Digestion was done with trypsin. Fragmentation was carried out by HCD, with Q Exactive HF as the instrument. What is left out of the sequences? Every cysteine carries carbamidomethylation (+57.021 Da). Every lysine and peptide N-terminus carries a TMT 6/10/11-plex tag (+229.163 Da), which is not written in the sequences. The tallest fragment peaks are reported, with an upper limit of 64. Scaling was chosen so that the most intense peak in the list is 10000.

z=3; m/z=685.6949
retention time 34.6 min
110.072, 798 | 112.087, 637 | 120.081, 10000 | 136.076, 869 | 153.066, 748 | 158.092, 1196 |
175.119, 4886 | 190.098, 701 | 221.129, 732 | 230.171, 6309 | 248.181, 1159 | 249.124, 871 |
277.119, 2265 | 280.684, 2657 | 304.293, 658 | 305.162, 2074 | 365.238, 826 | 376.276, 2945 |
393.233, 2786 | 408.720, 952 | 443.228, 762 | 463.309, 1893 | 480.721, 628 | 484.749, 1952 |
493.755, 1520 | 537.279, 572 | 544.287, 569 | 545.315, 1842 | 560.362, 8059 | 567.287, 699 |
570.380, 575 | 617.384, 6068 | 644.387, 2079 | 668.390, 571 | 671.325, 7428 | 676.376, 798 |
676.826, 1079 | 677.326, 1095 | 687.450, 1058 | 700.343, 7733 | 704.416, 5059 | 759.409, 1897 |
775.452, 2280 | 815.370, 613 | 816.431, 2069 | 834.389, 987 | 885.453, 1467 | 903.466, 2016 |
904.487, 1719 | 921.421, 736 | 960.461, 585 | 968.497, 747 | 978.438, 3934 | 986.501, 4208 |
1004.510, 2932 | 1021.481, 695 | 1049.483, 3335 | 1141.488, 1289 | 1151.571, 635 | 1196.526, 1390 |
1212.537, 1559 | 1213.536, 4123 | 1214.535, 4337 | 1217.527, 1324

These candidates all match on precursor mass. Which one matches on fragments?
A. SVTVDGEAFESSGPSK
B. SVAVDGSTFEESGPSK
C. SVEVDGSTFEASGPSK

SVEVDGSTFEASGPSK, option C.

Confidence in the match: high, 99%
Peak annotations: 120.081 -> immonium F, 221.129 -> int. TF-CO, 230.171 -> cleaved tag, 249.124 -> int. TF, 277.119 -> int. FE, 280.684 -> y3(2+), 376.276 -> y1, 463.309 -> y2, 545.315 -> b3, 560.362 -> y3, 617.384 -> y4, 644.387 -> b4, 704.416 -> y5, 759.409 -> b5, 775.452 -> y6, 816.431 -> b6, 885.453 -> b7-H2O, 903.466 -> b7, 904.487 -> y7, 986.501 -> b8-H2O, 1004.510 -> b8, 1151.571 -> b9